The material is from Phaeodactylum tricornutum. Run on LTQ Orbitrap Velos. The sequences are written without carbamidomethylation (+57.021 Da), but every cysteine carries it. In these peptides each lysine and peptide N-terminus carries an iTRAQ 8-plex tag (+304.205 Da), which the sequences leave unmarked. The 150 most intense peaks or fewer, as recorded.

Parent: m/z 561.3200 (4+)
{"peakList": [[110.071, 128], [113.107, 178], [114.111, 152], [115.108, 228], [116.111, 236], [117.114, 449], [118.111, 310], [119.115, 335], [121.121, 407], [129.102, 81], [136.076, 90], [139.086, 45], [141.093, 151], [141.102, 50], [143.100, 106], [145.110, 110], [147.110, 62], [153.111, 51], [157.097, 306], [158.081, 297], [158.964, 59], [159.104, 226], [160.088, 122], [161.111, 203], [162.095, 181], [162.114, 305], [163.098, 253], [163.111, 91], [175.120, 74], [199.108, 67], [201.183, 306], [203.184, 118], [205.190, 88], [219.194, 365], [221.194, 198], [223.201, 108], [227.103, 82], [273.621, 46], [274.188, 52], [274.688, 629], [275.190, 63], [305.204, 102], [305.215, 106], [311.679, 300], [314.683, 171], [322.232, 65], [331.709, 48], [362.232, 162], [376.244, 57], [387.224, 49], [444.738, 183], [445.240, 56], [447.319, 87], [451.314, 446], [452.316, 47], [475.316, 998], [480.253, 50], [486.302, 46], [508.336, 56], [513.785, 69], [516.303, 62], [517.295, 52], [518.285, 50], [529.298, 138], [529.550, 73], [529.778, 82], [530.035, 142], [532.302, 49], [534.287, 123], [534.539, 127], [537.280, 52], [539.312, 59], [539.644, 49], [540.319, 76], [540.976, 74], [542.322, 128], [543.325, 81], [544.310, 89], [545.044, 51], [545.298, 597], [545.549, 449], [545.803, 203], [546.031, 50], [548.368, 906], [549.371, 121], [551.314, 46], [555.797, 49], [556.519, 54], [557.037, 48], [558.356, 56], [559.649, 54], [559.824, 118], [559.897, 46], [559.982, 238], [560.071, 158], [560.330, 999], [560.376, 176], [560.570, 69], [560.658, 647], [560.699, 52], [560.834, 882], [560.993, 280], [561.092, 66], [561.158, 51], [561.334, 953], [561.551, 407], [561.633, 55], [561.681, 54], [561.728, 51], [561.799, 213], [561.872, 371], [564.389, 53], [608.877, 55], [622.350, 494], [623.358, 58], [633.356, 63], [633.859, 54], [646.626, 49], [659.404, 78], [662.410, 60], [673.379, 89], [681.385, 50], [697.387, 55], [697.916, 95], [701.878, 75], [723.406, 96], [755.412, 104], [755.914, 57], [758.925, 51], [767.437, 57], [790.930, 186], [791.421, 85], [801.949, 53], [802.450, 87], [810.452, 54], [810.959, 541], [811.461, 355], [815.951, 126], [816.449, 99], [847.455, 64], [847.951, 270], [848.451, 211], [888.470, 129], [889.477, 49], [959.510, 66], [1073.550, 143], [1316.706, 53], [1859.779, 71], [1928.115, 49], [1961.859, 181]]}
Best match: GLM[Oxidation]PEKNDANPK
Reliability: very strong
Elemental formula: C76[13C]21H164N25[15N]3O29S | Monoisotopic mass: 2241.2555 Da | Matched intensity: 35% | Bond coverage: 7 of 11
Identified fragments: 113.107 is tag reporter | 114.111 is tag reporter | 115.108 is tag reporter | 116.111 is tag reporter | 117.114 is tag reporter | 118.111 is tag reporter | 119.115 is tag reporter | 121.121 is tag reporter | 274.688 is y2^2+ | 275.190 is y2^2+ 13C | 305.215 is cleaved tag | 331.709 is y3^2+ | 362.232 is b1 | 447.319 is a2 | 451.314 is y1 | 452.316 is y1 13C | 475.316 is b2 | 540.976 is y9^3+ | 548.368 is y2 | 549.371 is y2 13C | 558.356 is b3-CH4SO | 622.350 is b3 | 623.358 is b3 13C | 659.404 is internal PEK | 662.410 is y3 | 755.412 is b8^2+ | 755.914 is b8^2+ 13C | 790.930 is b9^2+ | 791.421 is internal EKND | 801.949 is y9-H2O^2+ | 802.450 is y9-NH3^2+ | 810.959 is y9^2+ | 811.461 is y9^2+ 13C | 847.951 is b10^2+ | 848.451 is b10^2+ 13C | 888.470 is internal PEKND | 889.477 is internal PEKND 13C | 959.510 is internal PEKNDA